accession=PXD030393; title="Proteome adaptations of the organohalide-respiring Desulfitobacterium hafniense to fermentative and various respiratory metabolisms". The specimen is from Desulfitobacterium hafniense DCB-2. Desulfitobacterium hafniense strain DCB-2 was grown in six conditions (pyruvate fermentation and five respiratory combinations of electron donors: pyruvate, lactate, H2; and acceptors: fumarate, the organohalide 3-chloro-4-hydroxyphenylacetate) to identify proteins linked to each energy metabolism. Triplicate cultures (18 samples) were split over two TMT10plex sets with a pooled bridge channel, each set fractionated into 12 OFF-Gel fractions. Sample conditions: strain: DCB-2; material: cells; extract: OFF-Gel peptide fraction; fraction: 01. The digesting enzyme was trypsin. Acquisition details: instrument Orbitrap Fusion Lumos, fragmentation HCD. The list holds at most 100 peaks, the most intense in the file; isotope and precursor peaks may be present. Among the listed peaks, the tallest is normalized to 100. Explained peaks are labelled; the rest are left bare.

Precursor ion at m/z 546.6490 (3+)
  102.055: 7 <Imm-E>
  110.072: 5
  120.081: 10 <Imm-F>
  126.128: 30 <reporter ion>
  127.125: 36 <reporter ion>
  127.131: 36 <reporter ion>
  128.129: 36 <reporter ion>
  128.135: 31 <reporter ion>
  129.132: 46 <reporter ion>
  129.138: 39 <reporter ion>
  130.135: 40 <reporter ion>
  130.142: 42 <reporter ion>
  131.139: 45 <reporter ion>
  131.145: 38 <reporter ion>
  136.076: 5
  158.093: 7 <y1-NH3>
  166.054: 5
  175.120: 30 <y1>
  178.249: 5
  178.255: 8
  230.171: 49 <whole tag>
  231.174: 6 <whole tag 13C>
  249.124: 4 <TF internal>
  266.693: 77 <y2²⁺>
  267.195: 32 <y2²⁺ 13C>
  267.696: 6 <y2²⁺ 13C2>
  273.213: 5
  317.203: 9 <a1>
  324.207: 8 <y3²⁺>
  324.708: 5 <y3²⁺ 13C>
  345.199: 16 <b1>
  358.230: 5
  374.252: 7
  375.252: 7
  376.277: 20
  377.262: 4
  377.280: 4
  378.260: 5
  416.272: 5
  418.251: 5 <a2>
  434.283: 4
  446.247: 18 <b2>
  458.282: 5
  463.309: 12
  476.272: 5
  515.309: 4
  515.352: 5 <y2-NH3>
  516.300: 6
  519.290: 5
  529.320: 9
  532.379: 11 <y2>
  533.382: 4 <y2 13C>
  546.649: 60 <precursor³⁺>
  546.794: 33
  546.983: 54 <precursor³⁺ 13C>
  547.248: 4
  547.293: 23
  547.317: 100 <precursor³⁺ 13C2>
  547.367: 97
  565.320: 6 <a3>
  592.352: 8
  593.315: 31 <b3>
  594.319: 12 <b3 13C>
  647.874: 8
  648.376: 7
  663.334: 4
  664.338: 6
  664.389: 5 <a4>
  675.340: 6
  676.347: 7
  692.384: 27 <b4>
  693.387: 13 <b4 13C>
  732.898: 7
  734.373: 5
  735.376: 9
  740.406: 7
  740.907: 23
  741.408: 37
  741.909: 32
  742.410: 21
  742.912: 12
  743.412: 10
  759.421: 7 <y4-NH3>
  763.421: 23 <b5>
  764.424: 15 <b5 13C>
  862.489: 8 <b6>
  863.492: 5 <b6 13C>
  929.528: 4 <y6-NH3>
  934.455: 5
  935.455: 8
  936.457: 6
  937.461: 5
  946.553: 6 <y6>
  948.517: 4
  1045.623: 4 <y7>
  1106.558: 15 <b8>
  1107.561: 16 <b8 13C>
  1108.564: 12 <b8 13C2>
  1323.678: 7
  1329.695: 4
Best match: [TMT6plex]-DTFVAVEDK[TMT6plex]R 0.99
Modified residues: a TMT 6/10/11-plex tag on the N-terminus and a TMT 6/10/11-plex tag on K9 | Intensity explained: 68% | Bond coverage: 9 of 9 | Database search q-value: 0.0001 | Taxon: Desulfitobacterium hafniense | Order not shown by the fragments: none